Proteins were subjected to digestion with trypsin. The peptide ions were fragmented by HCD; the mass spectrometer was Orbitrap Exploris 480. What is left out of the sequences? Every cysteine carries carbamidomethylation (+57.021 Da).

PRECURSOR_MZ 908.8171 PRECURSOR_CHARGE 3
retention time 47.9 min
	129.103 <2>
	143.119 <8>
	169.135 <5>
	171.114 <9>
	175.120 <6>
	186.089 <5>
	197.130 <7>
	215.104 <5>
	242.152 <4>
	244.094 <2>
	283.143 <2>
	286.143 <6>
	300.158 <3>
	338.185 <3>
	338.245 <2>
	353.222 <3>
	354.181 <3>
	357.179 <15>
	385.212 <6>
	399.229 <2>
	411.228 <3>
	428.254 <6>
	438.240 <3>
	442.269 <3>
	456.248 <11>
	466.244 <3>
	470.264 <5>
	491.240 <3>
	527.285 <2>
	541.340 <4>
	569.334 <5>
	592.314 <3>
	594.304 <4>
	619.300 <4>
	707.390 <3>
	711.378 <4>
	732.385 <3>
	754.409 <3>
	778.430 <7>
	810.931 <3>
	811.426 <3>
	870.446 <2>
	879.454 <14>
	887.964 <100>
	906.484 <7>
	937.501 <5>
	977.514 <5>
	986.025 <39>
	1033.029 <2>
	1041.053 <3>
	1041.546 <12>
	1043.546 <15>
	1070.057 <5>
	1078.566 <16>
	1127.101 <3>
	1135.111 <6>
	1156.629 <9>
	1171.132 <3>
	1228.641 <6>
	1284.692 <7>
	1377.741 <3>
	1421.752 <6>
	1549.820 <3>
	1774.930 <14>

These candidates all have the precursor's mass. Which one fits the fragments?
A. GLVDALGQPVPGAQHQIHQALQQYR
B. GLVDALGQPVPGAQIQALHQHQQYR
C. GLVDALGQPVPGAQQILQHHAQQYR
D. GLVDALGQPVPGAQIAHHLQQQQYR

A (GLVDALGQPVPGAQHQIHQALQQYR). Looking at matched b and y ions, we get 25 for A, 19 for B, 19 for C and 19 for D.

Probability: 99%
Ions assigned: {"143.119": "a2", "169.135": "int. PV-CO", "171.114": "b2", "175.120": "y1", "186.089": "int. GQ", "197.130": "int. PV", "215.104": "int. VD", "242.152": "int. QI", "283.143": "int. GQP", "286.143": "int. VDA", "300.158": "int. DAL", "338.185": "y2", "354.181": "int. PGAQ", "357.179": "int. DALG", "385.212": "b4", "399.229": "int. LVDA", "428.254": "a5", "438.240": "b5-H2O", "456.248": "b5", "466.244": "y3", "491.240": "int. PGAQH", "541.340": "a6", "569.334": "b6", "594.304": "y4", "619.300": "int. PGAQHQ", "707.390": "y5", "711.378": "y11++", "754.409": "b8", "778.430": "y6", "810.931": "y13++", "811.426": "y13++ isotope", "879.454": "y15-NH3++", "887.964": "y15++", "906.484": "y7", "937.501": "y16++", "977.514": "y17-NH3++", "986.025": "y17++", "1041.546": "y18-NH3++", "1043.546": "y8", "1070.057": "y19-NH3++", "1078.566": "y19++", "1135.111": "y20++", "1156.629": "y9", "1284.692": "y10", "1421.752": "y11", "1549.820": "y12", "1774.930": "y15"}